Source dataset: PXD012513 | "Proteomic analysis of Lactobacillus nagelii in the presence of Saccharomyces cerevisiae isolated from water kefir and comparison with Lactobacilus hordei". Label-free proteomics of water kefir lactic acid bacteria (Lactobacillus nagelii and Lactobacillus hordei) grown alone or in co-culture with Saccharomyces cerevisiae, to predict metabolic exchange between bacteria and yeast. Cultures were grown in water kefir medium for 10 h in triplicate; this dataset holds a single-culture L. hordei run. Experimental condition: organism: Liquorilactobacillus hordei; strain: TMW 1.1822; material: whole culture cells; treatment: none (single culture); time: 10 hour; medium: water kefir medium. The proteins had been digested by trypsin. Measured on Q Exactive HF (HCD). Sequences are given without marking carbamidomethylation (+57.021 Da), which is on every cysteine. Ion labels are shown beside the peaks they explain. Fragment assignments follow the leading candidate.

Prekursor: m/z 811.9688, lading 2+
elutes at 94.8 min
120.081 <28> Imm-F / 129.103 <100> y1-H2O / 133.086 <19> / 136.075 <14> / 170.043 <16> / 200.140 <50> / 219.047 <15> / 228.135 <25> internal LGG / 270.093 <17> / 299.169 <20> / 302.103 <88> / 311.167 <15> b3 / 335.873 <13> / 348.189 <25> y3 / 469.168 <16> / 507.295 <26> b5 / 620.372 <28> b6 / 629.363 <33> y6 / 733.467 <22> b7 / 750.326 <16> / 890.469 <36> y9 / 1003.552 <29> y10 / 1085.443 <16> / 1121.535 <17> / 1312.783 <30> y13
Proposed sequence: [-17.0265]-QAKPVLLGGFPAISNK (very likely)
Modifications: cyclisation to pyroglutamate on the N-terminus | Monoisotopic mass: 1621.9192 Da | Precursor mass error: +2.4 ppm | Bonds covered: 6 of 15 | Species: Liquorilactobacillus hordei | Observed mass: 1621.923 Da | Order not fixed by the main ion series: Q1-K3, P4-V5, G8-F10, P11-I13, S14-K16